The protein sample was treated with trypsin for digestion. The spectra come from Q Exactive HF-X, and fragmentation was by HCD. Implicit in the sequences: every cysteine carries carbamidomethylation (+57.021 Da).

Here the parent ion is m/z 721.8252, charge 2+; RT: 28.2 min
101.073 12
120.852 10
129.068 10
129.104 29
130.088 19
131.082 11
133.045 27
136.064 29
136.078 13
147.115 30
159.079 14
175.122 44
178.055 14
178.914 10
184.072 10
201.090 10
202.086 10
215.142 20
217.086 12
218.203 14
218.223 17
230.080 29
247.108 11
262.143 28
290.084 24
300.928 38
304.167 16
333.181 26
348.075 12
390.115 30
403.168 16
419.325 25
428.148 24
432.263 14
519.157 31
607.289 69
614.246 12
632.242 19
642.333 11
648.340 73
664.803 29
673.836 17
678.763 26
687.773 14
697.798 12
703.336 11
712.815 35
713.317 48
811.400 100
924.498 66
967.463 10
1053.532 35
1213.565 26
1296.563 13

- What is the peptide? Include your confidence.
  1. NDCELYSEKER - 99%

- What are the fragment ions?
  {"133.05": "immonium C(cam)", "136.08": "immonium Y", "175.12": "y1", "202.09": "a2", "217.09": "int(SE)", "230.08": "b2", "290.08": "int(CE)", "304.17": "y2", "390.12": "b3", "403.17": "int(CEL)", "432.26": "y3", "519.16": "b4", "607.29": "y9++", "632.24": "b5", "648.34": "y5", "664.80": "y10++", "712.82": "precursor-H2O++", "713.32": "precursor-NH3++", "811.40": "y6", "924.50": "y7", "1053.53": "y8", "1213.57": "y9"}

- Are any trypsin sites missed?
  The peptide has 1, after K9.

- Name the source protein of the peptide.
  Chromosome partition protein Smc (smc, A0AAW8R7D9, Carnobacterium divergens), residues 734 to 744.

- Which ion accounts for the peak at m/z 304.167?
  Assignment for m/z 304.167: y2, i.e. the last 2 residues (ER), charge 1+.

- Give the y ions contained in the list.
  y1, y2, y3, y5, y6, y7, y8, y9 and y10.